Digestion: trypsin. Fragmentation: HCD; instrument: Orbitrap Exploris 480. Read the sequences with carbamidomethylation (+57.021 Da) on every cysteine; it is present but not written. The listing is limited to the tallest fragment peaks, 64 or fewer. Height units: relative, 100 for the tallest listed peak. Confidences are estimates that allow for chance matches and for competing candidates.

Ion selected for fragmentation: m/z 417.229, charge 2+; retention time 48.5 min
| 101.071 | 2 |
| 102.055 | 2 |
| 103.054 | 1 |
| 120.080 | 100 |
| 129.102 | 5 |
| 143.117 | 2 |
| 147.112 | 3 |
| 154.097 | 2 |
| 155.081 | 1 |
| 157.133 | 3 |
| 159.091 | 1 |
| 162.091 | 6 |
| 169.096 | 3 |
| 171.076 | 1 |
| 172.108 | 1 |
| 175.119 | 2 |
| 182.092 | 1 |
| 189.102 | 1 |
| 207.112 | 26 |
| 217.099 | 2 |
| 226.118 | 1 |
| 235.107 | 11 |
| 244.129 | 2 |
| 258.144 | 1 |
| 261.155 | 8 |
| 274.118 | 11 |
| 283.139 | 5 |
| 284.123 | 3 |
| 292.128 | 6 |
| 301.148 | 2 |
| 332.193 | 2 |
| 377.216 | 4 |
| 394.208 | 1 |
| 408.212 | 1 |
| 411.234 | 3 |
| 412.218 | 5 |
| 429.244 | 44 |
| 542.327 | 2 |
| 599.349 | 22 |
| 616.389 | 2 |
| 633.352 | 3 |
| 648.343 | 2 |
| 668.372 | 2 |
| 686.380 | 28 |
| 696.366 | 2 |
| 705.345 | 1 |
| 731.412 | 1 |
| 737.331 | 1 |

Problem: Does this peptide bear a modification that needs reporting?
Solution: No.

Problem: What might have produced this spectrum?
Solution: FSGLPANK
Assignment confidence: 99%

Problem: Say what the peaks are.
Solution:
120.080	F immonium
129.102	y1-18
147.112	y1
169.096	internal-PA
207.112	a2
217.099	b2-18
235.107	b2
244.129	y2-17
258.144	internal-SGL
261.155	y2
274.118	b3-18
283.139	internal-PAN
292.128	b3
332.193	y3
411.234	y4-18
412.218	y4-17
429.244	y4
542.327	y5
599.349	y6
668.372	y7-18
686.380	y7

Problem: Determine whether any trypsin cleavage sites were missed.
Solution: The peptide contains none.